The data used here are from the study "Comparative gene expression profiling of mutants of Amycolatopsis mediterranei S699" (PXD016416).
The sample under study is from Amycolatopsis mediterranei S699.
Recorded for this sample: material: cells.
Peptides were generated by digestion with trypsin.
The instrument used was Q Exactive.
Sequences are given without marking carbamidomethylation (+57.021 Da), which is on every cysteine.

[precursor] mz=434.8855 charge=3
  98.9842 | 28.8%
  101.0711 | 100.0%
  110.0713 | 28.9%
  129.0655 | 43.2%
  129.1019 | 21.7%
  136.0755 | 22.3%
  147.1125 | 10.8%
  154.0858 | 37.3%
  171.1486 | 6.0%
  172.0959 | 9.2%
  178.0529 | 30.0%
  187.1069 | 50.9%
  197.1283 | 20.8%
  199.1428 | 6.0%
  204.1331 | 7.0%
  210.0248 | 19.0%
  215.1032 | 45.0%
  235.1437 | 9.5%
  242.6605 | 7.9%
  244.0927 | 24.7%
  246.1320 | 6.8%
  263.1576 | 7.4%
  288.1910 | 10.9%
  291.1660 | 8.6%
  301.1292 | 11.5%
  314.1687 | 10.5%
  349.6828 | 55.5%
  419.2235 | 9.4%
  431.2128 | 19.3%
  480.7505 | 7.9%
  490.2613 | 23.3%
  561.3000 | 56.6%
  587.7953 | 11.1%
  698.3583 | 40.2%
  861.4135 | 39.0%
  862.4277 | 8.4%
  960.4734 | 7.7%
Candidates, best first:
  GADVVYHAAGASGK	0.99
Mods: none
Formula: C56H87N17O19
Cleavages seen: 11 of 13
From protein: ABC transporter substrate-binding protein (RAM_04365, A0A9R0NRM1)
Protein positions: 260-273
Taxon: Amycolatopsis mediterranei
Neutral mass: 1301.635 Da
Peak identities: a2 = 101.0711, imm. H = 110.0713, b2 = 129.0655, y1-H2O = 129.1019, imm. Y = 136.0755, y1 = 147.1125, internal VV-CO = 171.1486, y2-NH3 = 187.1069, internal VV = 199.1428, y2 = 204.1331, internal DV = 215.1032, b3 = 244.0927, y3 = 291.1660, internal YH = 301.1292, internal DVV = 314.1687, y8^2 = 349.6828, y5 = 419.2235, y9^2 = 431.2128, y10^2 = 480.7505, y6 = 490.2613, y7 = 561.3000, y12^2 = 587.7953, y8 = 698.3583, y9 = 861.4135